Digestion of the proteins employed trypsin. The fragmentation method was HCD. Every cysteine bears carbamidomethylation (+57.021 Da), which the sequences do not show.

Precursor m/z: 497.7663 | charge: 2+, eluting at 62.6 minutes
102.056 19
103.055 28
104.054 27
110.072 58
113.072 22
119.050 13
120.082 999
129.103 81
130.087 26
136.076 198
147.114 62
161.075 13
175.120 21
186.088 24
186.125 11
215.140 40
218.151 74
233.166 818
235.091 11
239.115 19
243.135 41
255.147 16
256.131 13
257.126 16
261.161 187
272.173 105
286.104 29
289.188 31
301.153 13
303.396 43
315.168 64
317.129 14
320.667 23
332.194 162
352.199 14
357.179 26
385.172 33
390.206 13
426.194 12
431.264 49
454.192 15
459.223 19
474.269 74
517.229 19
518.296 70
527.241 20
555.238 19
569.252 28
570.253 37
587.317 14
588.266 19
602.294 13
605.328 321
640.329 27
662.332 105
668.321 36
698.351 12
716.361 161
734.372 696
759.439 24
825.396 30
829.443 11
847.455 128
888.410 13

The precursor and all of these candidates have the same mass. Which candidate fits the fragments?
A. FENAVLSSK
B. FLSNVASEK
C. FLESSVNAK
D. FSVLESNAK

C, i.e. FLESSVNAK. Matching b and y ions: 2 for A, 4 for B, 10 for C and 4 for D.

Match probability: 0.99
Assigned peaks:
* 102.056 = E immonium
* 120.082 = F immonium
* 129.103 = y1-H2O
* 130.087 = y1-NH3
* 147.114 = y1
* 186.088 = int. NA
* 218.151 = y2
* 233.166 = a2
* 243.135 = int. LE
* 261.161 = b2
* 301.153 = int. SVN
* 315.168 = y3-NH3
* 332.194 = y3
* 390.206 = b3
* 431.264 = y4
* 459.223 = b4-H2O
* 518.296 = y5
* 587.317 = y6-H2O
* 605.328 = y6
* 716.361 = y7-H2O
* 734.372 = y7
* 829.443 = y8-H2O
* 847.455 = y8
Probably co-isolated: ITHCGVYGMGQAAK (3+, m/z 498.24): b2 215.140, y3 289.188, b3 352.199, y5 474.269, b5 569.252, y7 662.332, b6 668.321, y8 825.396, b8 888.410